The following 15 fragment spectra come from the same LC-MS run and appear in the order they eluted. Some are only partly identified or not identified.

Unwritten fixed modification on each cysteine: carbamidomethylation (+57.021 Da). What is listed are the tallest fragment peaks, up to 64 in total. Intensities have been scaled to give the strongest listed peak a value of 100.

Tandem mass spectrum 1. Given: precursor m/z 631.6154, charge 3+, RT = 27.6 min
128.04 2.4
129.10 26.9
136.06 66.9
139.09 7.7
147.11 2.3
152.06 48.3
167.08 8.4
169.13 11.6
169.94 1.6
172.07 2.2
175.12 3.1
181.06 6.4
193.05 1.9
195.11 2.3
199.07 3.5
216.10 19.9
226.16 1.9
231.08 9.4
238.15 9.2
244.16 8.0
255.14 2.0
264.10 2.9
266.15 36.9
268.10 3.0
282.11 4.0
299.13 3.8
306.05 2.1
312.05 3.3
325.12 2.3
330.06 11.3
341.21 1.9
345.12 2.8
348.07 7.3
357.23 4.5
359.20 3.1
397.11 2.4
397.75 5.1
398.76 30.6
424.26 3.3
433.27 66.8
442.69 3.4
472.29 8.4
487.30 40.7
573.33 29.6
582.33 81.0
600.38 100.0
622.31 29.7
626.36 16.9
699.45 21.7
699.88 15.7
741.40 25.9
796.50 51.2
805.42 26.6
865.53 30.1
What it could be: {"TNT[Phospho]M[Oxidation]NGSKS[Phospho]PVISRPK": "good", "T[Phospho]NTM[Oxidation]NGSKS[Phospho]PVISRPK": "speculative"}
The peaks do not settle the modification site.
Intensity explained: 45% | Protein: Protein enabled homolog (Enah, Q03173) | Position in protein: 732-747 | Residues the ladder does not order: T1-N2, M4-S9, S13-R14
What each peak is for the leading candidate: 147.11 y1; 199.07 b2-NH3; 216.10 b2; 226.16 y2-H2O; 244.16 y2; 299.13 b3-H3PO4; 357.23 int. ISR; 397.11 b3; 398.76 y7++; 433.27 y8-H3PO4++; 487.30 y4; 600.38 y5; 626.36 y12-H3PO4++; 699.45 y6; 699.88 y13-H3PO4++; 796.50 y7; 865.53 y8-H3PO4

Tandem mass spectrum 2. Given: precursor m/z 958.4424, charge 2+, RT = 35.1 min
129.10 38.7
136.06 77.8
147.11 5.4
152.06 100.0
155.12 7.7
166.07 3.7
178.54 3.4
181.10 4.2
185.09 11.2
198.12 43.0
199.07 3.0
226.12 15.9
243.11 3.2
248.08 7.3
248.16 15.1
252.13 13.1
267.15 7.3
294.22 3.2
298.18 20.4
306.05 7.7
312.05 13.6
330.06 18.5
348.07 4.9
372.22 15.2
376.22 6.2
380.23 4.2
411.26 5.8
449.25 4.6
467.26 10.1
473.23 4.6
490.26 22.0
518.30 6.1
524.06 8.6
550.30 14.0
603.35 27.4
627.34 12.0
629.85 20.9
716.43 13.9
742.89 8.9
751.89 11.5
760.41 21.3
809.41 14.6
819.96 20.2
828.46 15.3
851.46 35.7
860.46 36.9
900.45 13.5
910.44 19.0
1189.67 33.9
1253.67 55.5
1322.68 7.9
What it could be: {"ISS[Phospho]KS[Phospho]PGHM[Oxidation]VILNQTK": "fair", "IS[Phospho]SKS[Phospho]PGHM[Oxidation]VILNQTK": "speculative"}
The peaks do not settle the modification site.
Protein: SAFB-like transcription modulator (Sltm, Q8CH25) | Position in protein: 548-563
What each peak is for the leading candidate: 129.10 y1-H2O; 147.11 y1; 248.16 y2; 376.22 y3; 473.23 y4-NH3; 490.26 y4; 518.30 y9-CH4SO++; 550.30 y9++; 603.35 y5; 627.34 y11++; 716.43 y6; 1189.67 y11-CH4SO; 1253.67 y11; 1322.68 y12-H3PO4

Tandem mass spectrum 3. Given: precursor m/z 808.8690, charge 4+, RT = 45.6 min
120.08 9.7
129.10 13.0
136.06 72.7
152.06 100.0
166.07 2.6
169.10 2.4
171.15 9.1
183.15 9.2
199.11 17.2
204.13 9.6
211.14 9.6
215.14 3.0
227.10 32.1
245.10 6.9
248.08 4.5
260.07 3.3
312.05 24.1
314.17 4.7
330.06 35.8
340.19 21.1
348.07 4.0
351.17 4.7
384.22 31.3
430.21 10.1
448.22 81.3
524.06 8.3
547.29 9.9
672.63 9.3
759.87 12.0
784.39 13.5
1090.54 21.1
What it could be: {"IPEINSSDM[Oxidation]SAHVTS[Phospho]PSGHVTEAEIVPM[Oxidation]GK": "tentative", "IPEINS[Phospho]SDM[Oxidation]SAHVTSPSGHVTEAEIVPM[Oxidation]GK": "speculative", "IPEINSSDM[Oxidation]S[Phospho]AHVTSPSGHVTEAEIVPM[Oxidation]GK": "speculative", "IPEINSS[Phospho]DM[Oxidation]SAHVTSPSGHVTEAEIVPM[Oxidation]GK": "speculative"}
The peaks do not settle the modification site.
Protein: Filamin-B (Flnb, Q80X90) | Position in protein: 2121-2150
What each peak is for the leading candidate: 129.10 y1-H2O; 183.15 a2; 204.13 y2; 211.14 b2; 314.17 int. AEI; 340.19 b3; 351.17 y3; 384.22 y4-CH4SO; 430.21 y4-H2O; 448.22 y4; 547.29 y5; 784.39 y15++; 1090.54 y10

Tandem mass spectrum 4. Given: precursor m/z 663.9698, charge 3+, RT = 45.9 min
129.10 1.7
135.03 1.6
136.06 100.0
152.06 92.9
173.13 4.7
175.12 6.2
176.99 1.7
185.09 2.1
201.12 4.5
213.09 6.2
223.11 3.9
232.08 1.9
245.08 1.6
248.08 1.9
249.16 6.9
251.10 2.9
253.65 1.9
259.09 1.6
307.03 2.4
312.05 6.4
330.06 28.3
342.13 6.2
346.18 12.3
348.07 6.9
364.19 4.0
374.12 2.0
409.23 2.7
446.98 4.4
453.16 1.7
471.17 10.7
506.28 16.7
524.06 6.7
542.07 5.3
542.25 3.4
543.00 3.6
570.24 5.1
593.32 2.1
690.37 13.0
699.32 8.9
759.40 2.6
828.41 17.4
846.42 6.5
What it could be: {"ISYIPDEEVSS[Phospho]PSPPHR": "good", "ISYIPDEEVS[Phospho]SPSPPHR": "speculative"}
The peaks do not settle the modification site.
Intensity explained: 18% | Protein: Insulin-like growth factor 2 mRNA-binding protein 2 (Igf2bp2, Q5SF07) | Position in protein: 152-168 | Residues the ladder does not order: I1-S2, I4-S11, P15-H16
What each peak is for the leading candidate: 173.13 a2; 175.12 y1; 201.12 b2; 253.65 y4++; 346.18 b3-H2O; 364.19 b3; 409.23 y3; 506.28 y4; 593.32 y5; 690.37 y6; 759.40 y7-H3PO4; 846.42 y8-H3PO4

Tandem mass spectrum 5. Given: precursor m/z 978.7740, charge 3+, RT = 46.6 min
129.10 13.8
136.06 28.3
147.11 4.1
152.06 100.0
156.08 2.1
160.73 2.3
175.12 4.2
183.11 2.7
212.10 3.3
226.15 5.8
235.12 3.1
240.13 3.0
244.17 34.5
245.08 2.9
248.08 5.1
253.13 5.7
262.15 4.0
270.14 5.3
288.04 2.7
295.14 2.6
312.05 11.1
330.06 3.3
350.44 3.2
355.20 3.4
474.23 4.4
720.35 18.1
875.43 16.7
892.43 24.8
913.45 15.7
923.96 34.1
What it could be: {"SLS[Phospho]PQGRDS[Phospho]PPPEGLGTHQLPYSEPK": "speculative", "S[Phospho]LSPQGRDS[Phospho]PPPEGLGTHQLPYSEPK": "speculative"}
The peaks do not settle the modification site.
What each peak is for the leading candidate: 129.10 y1-H2O; 147.11 y1; 183.11 b2-H2O; 226.15 y2-H2O; 244.17 y2; 270.14 b3-H3PO4; 355.20 y3-H2O; 720.35 y6; 875.43 y16++; 923.96 y17++

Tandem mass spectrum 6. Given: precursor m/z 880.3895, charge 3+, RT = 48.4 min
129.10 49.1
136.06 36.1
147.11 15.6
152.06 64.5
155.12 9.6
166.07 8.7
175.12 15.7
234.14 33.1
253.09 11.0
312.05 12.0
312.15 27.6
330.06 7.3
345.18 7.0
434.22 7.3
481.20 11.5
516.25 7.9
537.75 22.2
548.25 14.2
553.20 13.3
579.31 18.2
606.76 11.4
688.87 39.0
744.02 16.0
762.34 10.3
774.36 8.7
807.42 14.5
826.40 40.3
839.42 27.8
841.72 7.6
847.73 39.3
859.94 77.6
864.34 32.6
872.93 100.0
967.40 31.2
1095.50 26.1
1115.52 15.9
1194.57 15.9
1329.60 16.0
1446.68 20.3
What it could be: {"S[Phospho]LEGENHDPLSSVVKEEQM[Oxidation]AESK": "good"}
Intensity explained: 48% | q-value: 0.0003 | Protein: Nestin (Nes, Q6P5H2) | Position in protein: 977-999 | Residues the ladder does not order: S1-E3, G4-D8, P9-V13, E16-M19, A20-E21
What each peak is: 129.10 y1-H2O; 147.11 y1; 234.14 y2; 253.09 a2; 312.15 b3-H3PO4; 345.18 y3-H2O; 434.22 y4; 481.20 b9-H3PO4++; 516.25 y9-CH4SO++; 537.75 b10-H3PO4++; 548.25 y9++; 744.02 y20+++; 774.36 y7-CH4SO; 807.42 y15-CH4SO++; 839.42 y15++; 847.73 p-H3PO4+++; 864.34 b8-H3PO4; 967.40 y8; 1095.50 y9; 1115.52 y20++; 1194.57 y10; 1446.68 b14-H3PO4

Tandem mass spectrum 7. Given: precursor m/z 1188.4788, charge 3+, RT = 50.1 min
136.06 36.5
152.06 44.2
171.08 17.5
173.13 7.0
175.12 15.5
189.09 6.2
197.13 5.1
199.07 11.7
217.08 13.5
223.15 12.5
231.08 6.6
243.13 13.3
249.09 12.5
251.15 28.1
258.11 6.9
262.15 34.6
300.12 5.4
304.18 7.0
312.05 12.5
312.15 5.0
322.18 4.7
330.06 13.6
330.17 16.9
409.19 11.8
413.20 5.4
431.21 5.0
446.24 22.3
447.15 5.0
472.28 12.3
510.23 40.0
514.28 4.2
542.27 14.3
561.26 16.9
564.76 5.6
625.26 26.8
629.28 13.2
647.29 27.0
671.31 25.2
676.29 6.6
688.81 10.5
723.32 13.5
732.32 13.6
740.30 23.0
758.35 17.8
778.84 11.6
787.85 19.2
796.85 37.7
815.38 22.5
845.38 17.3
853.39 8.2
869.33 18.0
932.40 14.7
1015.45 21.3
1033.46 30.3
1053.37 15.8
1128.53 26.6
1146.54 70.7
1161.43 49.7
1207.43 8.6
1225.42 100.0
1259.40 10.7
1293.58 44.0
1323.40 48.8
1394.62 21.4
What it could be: {"HLAGYESSSTLM[Oxidation]TSELESTSLGDS[Phospho]DEDDTM[Oxidation]SR": "firm"}
Intensity explained: 75% | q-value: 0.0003 | Protein: Segment polarity protein dishevelled homolog DVL-2 (Dvl2, Q60838) | Position in protein: 188-219 | Residues the ladder does not order: H1-L2, G4-Y5, S14-L21, G22-D25, E26-D27
What each peak is: 171.08 int. ST-H2O; 175.12 y1; 189.09 int. ST; 199.07 int. ES-H2O; 217.08 int. ES; 223.15 a2; 231.08 int. M[Oxidation]T-H2O; 243.13 int. EL; 249.09 int. M[Oxidation]T; 251.15 b2; 262.15 y2; 304.18 b3-H2O; 312.15 int. SEL-H2O; 322.18 b3; 330.17 int. SEL; 409.19 y3; 431.21 int. TSEL; 446.24 y4-CH4SO; 510.23 y4; 514.28 a5; 542.27 b5; 561.26 y5-CH4SO; 564.76 b11-H2O++; 625.26 y5; 647.29 b12++; 671.31 b6; 676.29 y6-CH4SO; 688.81 b13-H2O++; 732.32 b14-H2O++; 758.35 b7; 796.85 b15-H2O++; 845.38 b8; 853.39 b16-H2O++; 869.33 y7; 932.40 b9; 1015.45 b10-H2O; 1033.46 b10; 1053.37 y9-H3PO4; 1128.53 b11-H2O; 1146.54 b11; 1225.42 y11-H3PO4; 1259.40 y11-CH4SO; 1293.58 b12; 1323.40 y11; 1394.62 b13

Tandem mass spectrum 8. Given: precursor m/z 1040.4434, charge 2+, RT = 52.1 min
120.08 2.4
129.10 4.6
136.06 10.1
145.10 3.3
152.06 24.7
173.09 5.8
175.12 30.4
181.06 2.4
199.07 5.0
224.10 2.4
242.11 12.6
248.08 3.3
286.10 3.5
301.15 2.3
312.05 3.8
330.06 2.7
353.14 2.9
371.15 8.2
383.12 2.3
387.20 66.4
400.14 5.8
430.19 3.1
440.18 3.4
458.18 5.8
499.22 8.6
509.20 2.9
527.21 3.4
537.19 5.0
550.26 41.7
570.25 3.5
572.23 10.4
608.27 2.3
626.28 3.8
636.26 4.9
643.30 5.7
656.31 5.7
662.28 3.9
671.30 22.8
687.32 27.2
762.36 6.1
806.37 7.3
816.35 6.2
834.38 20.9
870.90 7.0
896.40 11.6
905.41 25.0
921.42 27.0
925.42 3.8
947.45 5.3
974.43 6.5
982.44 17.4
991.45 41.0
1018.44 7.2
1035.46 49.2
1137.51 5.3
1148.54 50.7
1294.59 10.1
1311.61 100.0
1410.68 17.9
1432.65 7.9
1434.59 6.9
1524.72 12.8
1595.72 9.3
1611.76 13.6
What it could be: {"TAS[Phospho]ESNVYLNSFHYPDR": "firm"}
Intensity explained: 78% | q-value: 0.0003 | Protein: Pleckstrin homology-like domain family B member 2 (Phldb2, Q8K1N2) | Position in protein: 974-990 | Residues the ladder does not order: T1-A2, P15-D16
What each peak is: 120.08 imm. F; 145.10 a2; 173.09 b2; 175.12 y1; 242.11 b3-H3PO4; 301.15 int. SNV; 371.15 b4-H3PO4; 387.20 y3; 430.19 int. ESNV; 458.18 b5-H3PO4; 550.26 y4; 572.23 b6-H3PO4; 656.31 y10++; 671.30 b7-H3PO4; 687.32 y5; 806.37 y13++; 834.38 y6; 870.90 y14++; 905.41 y15-H3PO4++; 921.42 y7; 947.45 b9-H3PO4; 991.45 p-H3PO4++; 1018.44 y8-NH3; 1035.46 y8; 1148.54 y9; 1294.59 y10-NH3; 1311.61 y10; 1410.68 y11; 1432.65 b13-H3PO4; 1524.72 y12; 1595.72 b14-H3PO4; 1611.76 y13

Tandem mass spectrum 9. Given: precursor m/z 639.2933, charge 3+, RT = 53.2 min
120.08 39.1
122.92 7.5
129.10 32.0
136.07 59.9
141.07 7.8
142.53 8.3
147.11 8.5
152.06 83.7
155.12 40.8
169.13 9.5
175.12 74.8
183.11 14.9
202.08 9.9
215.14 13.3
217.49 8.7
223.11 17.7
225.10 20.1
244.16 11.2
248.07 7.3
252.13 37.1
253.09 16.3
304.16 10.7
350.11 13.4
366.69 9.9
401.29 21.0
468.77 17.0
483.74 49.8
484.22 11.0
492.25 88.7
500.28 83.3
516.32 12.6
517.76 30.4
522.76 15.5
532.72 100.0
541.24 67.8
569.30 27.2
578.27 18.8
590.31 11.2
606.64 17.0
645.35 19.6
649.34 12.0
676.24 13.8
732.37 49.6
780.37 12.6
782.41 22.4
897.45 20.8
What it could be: {"HSNS[Phospho]LGPVFDHEDLLR": "good", "HS[Phospho]NSLGPVFDHEDLLR": "speculative"}
The peaks do not settle the modification site.
Intensity explained: 25% | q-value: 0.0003 | Protein: Leucine-rich repeat serine/threonine-protein kinase 2 (Lrrk2, Q5S006) | Position in protein: 932-947 | Residues the ladder does not order: H1-S2, N3-L5, P7-V8
What each peak is for the leading candidate: 120.08 imm. F; 175.12 y1; 225.10 b2; 401.29 y3; 516.32 y4; 522.76 y8++; 578.27 b6-H3PO4; 606.64 p-H3PO4+++; 645.35 y5; 649.34 y11++; 676.24 b6; 780.37 y13-H2O++; 782.41 y6; 897.45 y7

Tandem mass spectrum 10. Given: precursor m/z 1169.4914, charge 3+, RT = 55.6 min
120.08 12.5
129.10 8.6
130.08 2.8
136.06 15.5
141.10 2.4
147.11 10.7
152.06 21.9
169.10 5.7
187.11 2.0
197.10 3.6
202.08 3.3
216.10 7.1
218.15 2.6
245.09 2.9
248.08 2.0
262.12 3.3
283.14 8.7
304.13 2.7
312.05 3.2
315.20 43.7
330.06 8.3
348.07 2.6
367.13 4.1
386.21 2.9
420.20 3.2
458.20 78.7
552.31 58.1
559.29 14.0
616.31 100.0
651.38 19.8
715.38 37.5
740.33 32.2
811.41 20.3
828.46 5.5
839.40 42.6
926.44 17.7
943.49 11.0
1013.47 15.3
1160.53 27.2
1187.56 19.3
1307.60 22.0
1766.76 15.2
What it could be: {"GREDPGQVSSFFNSEEAES[Phospho]GEDEDIVGPM[Oxidation]PAK": "good", "GREDPGQVSSFFNS[Phospho]EEAESGEDEDIVGPM[Oxidation]PAK": "speculative"}
The peaks do not settle the modification site.
Intensity explained: 90% | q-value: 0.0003 | Protein: GPALPP motifs-containing protein 1 (Gpalpp1, Q69ZC8) | Position in protein: 128-159 | Residues the ladder does not order: G1-D4, P5-Q7, N13-E16, A17-E21, D22-E23, P28-M29
What each peak is for the leading candidate: 120.08 imm. F; 129.10 y1-H2O; 130.08 y1-NH3; 141.10 int. PA-CO; 147.11 y1; 169.10 int. PA; 187.11 int. VS; 197.10 b2-NH3; 202.08 int. NS; 218.15 y2; 245.09 int. PM[Oxidation]; 262.12 int. FN; 283.14 int. PGQ; 315.20 y3; 420.20 b8++; 458.20 b4; 552.31 y6-CH4SO; 559.29 y5; 616.31 y6; 651.38 y7-CH4SO; 715.38 y7; 740.33 b7; 811.41 a8; 828.46 y8; 839.40 b8; 926.44 b9; 943.49 y9; 1013.47 b10; 1160.53 b11; 1187.56 y11; 1307.60 b12; 1766.76 b16

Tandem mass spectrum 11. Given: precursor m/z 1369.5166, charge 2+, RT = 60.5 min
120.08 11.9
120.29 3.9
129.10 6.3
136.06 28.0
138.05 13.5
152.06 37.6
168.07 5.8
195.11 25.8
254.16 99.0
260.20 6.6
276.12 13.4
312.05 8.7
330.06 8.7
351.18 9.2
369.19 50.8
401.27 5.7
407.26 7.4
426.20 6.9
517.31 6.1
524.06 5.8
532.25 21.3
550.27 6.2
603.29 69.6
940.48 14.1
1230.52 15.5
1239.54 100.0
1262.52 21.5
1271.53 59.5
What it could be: {"RPDYAPM[Oxidation]ES[Phospho]S[Phospho]DEEDEEFQFIK": "good"}
Intensity explained: 45% | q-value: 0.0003 | Protein: Microfibrillar-associated protein 1A (Mfap1a, C0HKD8) | Position in protein: 44-64 | Residues the ladder does not order: R1-P2, P6-D14, E15-Q18, I20-K21
What each peak is: 120.08 imm. F; 129.10 y1-H2O; 254.16 b2; 260.20 y2; 351.18 b3-H2O; 369.19 b3; 407.26 y3; 517.31 y4-H2O; 532.25 b4; 603.29 b5; 940.48 y7

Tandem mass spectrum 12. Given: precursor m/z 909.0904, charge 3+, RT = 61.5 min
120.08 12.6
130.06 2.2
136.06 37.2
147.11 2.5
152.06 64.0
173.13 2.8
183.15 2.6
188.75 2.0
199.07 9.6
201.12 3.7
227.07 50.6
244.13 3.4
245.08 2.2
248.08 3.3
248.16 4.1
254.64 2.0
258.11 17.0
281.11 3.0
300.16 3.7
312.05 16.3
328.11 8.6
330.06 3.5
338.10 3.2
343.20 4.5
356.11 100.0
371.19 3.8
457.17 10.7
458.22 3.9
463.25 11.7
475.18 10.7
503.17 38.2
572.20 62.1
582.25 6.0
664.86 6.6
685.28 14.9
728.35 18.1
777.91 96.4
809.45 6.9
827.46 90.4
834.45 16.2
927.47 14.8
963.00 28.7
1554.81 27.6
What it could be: {"[Acetyl]-S[Phospho]DEFSLADALPEQSSAKPPAVTNTK": "firm"}
Intensity explained: 65% | Protein: MAPK-interacting and spindle-stabilizing protein-like (Mapk1ip1l, Q8BH93) | Position in protein: 2-26 | Residues the ladder does not order: S1-L6, D8-A9, P11-E12, Q13-K17, P18-V21, T22-N23
What each peak is: 120.08 imm. F; 147.11 y1; 173.13 int. SL-CO; 201.12 int. SL; 227.07 b2-H3PO4; 245.08 int. DE; 248.16 y2; 258.11 int. EQ; 300.16 int. LAD; 356.11 b3-H3PO4; 371.19 int. LADA; 463.25 y4; 503.17 b4-H3PO4; 664.86 y13++; 777.91 y15++; 809.45 y8-H2O; 827.46 y8; 834.45 y16++; 927.47 y18++; 963.00 y19++; 1554.81 y15

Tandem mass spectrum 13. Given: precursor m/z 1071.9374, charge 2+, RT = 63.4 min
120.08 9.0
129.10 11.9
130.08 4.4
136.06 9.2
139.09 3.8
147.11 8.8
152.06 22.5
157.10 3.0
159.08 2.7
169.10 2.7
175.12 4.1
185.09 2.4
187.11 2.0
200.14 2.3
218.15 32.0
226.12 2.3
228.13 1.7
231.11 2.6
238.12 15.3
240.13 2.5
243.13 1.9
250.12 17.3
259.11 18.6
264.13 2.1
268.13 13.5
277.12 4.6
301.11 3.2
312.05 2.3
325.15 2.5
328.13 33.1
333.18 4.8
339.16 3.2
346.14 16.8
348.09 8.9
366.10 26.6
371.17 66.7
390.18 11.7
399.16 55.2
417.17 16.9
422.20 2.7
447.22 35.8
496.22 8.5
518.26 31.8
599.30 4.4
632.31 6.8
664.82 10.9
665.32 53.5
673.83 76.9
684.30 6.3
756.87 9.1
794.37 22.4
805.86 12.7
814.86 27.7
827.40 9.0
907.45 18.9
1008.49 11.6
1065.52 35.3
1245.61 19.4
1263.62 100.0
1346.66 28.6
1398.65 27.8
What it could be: {"EFS[Phospho]APST[Phospho]PTGTLEFAGGDAK": "good"}
Intensity explained: 66% | Protein: AHNAK nucleoprotein (Ahnak, E9Q616) | Position in protein: 5561-5580 | Residues the ladder does not order: E1-F2, S3-A4, P5-T7, P8-T9
What each peak is: 120.08 imm. F; 129.10 y1-H2O; 130.08 y1-NH3; 147.11 y1; 157.10 int. PS-CO; 159.08 int. TG; 169.10 int. AP; 185.09 int. PS; 200.14 y2-H2O; 218.15 y2; 243.13 int. LE; 259.11 b2-H2O; 277.12 b2; 301.11 int. AGGD; 333.18 y3; 346.14 b3-H3PO4; 348.09 int. PST[Phospho]-H2O; 366.10 int. PST[Phospho]; 417.17 b4-H3PO4; 447.22 y5; 518.26 y6; 599.30 int. PTGTLE; 632.31 y13++; 665.32 y7; 673.83 y14-H3PO4++; 794.37 y8; 805.86 y16-H2O++; 814.86 y16++; 907.45 y9; 1008.49 y10; 1065.52 y11; 1245.61 y13-H2O; 1263.62 y13; 1346.66 y14-H3PO4

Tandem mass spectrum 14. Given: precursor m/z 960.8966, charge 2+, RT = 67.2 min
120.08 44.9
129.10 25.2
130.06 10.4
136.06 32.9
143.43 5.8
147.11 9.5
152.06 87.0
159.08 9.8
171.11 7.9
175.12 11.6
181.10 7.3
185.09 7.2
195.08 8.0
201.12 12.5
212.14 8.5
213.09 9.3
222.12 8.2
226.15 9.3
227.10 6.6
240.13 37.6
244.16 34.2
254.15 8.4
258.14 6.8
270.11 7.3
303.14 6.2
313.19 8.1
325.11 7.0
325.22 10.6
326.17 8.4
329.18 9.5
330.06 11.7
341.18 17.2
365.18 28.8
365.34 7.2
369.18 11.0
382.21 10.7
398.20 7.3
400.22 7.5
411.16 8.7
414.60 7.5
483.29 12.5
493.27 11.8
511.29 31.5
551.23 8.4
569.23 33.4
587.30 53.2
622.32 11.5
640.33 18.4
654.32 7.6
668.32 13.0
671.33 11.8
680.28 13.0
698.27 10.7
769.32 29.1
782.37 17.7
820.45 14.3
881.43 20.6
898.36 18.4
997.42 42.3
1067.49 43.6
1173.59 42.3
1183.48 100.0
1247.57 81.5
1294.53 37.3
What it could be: {"ASLGS[Phospho]LEGEVEAEASS[Phospho]PK": "good"}
Intensity explained: 41% | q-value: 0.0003 | Protein: AHNAK nucleoprotein (Ahnak, E9Q616) | Position in protein: 5521-5538 | Residues the ladder does not order: A1-S2, L3-G4, S5-E7, G8-E9, A14-S15
What each peak is: 129.10 y1-H2O; 147.11 y1; 159.08 b2; 226.15 y2-H2O; 240.13 int. SLG-H2O; 244.16 y2; 254.15 b3-H2O; 258.14 int. SLG; 313.19 y3-H3PO4; 329.18 b4; 398.20 b5-H3PO4; 400.22 y4-H3PO4; 411.16 y3; 511.29 b6-H3PO4; 551.23 y5-H2O; 569.23 y5; 640.33 b7-H3PO4; 671.33 y7-H3PO4; 698.27 y6; 769.32 y7; 898.36 y8; 997.42 y9; 1183.48 y11; 1294.53 y12-H2O

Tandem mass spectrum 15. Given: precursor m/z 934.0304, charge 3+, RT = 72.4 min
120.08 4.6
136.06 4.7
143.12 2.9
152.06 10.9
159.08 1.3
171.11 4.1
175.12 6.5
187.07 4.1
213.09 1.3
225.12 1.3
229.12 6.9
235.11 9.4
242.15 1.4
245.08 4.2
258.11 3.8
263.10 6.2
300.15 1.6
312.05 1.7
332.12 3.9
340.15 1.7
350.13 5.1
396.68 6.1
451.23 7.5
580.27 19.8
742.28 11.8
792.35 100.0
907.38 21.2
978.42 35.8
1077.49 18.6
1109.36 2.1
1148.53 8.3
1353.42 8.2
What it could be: {"DFSSQDS[Phospho]FDDELDAAVADPDEFER": "tentative", "DFSS[Phospho]QDSFDDELDAAVADPDEFER": "tentative"}
The peaks do not settle the modification site.
Protein: Cytosolic phospholipase A2 (Pla2g4a, P47713) | Position in protein: 509-532
What each peak is for the leading candidate: 120.08 imm. F; 143.12 int. AV-CO; 159.08 int. DA-CO; 171.11 int. AV; 175.12 y1; 187.07 int. DA; 213.09 int. DP; 229.12 int. LD; 235.11 a2; 242.15 int. AAV; 245.08 int. DE; 258.11 int. DAA; 263.10 b2; 300.15 int. LDA; 332.12 b3-H2O; 350.13 b3; 396.68 y6++; 451.23 y3; 580.27 y4; 792.35 y6; 907.38 y7; 978.42 y8; 1077.49 y9; 1148.53 y10; 1353.42 b11

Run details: Source species: Mus musculus. Recorded for this sample: strain: MMTV-PyMT tumour-derived cancer cells; material: cultured tumour epithelial cells; time: 2 days; extract: phosphopeptides (TiO2 enrichment). Protease: trypsin. The spectra were recorded on Q Exactive.